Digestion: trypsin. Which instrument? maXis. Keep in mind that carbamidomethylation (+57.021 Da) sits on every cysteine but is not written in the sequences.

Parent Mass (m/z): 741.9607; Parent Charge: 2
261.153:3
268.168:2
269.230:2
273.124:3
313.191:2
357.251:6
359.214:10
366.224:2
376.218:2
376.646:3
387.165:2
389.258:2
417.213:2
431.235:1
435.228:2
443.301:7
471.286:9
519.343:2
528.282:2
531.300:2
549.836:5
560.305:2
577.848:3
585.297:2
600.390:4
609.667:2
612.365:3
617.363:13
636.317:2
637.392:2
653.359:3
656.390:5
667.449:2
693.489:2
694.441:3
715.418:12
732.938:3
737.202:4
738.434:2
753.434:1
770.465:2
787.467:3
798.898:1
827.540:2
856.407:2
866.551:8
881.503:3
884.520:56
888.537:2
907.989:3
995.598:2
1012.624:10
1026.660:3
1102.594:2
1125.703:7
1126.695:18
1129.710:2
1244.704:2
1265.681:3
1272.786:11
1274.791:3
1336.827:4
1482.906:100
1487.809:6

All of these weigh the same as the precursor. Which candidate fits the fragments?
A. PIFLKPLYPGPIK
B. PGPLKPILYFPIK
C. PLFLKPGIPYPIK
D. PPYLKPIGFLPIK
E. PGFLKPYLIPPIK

Candidate C.

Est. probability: 0.99
Ions assigned: 357.251 [y3], 617.363 [y5], 787.467 [y7], 884.520 [y8], 1012.624 [y9], 1125.703 [y10], 1272.786 [y11], 866.551 [b8], 612.365 [b11(2+)], 1336.827 [b12], 995.598 [y9-NH3], 732.938 [precursor-H2O(2+)], 1482.906 [precursor], 268.168 [internal PGI], 389.258 [internal FLK], 528.282 [internal PGIPY]